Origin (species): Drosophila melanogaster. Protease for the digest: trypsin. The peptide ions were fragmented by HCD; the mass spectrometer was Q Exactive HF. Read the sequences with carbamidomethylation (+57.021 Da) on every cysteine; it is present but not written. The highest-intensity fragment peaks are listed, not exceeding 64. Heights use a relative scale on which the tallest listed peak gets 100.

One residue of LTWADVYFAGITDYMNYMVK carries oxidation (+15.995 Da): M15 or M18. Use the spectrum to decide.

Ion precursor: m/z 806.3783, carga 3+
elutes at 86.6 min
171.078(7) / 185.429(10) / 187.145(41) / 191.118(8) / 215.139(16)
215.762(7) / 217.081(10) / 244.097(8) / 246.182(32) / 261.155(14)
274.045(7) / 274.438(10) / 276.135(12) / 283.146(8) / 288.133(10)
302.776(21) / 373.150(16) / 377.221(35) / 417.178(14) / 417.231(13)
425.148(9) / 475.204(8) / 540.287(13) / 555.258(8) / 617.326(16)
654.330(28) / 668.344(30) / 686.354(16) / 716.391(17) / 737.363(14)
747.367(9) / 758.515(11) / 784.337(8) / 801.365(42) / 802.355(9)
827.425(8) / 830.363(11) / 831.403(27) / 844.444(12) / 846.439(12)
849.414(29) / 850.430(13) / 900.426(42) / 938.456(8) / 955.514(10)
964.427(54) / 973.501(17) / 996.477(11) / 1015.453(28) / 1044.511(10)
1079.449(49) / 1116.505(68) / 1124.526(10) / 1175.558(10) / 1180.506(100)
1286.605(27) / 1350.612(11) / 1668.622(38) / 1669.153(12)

It is on M15, making the peptide LTWADVYFAGITDYM[Oxidation]NYMVK. M15 fits y3 at 377.221, y4 at 540.287 and y5 at 654.330; the alternative, M18, fails to.

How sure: very high
Ions assigned: y2 = 246.182; y3 = 377.221; y4 = 540.287; y5 = 654.330; y6 = 801.365; y7 = 964.427; y8 = 1079.449; y9 = 1180.506; y11 = 1350.612; b2 = 215.139; b6 = 686.354; b7 = 849.414; b8 = 996.477; b10 = 1124.526; y6-CH4SO = 737.363; y6-NH3 = 784.337; y7-CH4SO = 900.426; y8-CH4SO = 1015.453; y9-CH4SO = 1116.505; y11-CH4SO = 1286.605; b6-H2O = 668.344; b7-H2O = 831.403; a2 = 187.145; int TD = 217.081; int FAG = 276.135; int TW = 288.133; int WAD = 373.150; int YM[Oxidation]N = 425.148